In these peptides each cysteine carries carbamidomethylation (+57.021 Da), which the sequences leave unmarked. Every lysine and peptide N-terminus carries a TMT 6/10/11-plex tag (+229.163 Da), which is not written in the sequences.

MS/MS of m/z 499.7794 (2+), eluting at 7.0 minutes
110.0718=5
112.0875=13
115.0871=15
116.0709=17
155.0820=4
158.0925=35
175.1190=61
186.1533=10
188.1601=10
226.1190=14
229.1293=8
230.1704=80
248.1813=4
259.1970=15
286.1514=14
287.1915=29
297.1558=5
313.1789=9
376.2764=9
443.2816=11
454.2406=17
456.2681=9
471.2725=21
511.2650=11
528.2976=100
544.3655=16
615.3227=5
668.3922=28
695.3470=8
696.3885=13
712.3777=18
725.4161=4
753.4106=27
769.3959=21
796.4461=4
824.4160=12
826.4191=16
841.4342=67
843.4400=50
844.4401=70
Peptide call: GPSGPAGAR [very strong, 99%]
Modified residues: only the fixed ones; Theoretical neutral mass: 997.5508 Da; Error: -6.5 ppm; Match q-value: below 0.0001; Observed mass: 997.544 Da; Order not fixed by the main ion series: P5-A6
Marked peaks:
112.0875 imm R-NH3
155.0820 int GP
158.0925 y1-NH3
175.1190 y1
226.1190 int GPA
229.1293 y2-NH3
230.1704 cleaved tag
259.1970 a1
286.1514 y3-NH3
287.1915 b1
297.1558 int PAGA
443.2816 a3
454.2406 y5-NH3
471.2725 b3
511.2650 y6-NH3
528.2976 b4
615.3227 y7
668.3922 a6
695.3470 y8-NH3
696.3885 b6
712.3777 y8
725.4161 a7
753.4106 b7

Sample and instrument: The biological material was derived from Danio rerio. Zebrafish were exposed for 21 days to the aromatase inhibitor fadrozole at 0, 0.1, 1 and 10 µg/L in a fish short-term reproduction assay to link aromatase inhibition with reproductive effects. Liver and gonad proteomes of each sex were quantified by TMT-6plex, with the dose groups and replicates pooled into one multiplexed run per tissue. Sample conditions: material: testis; time: 21 days exposure. Cleavage enzyme: trypsin. These spectra were measured on Q Exactive.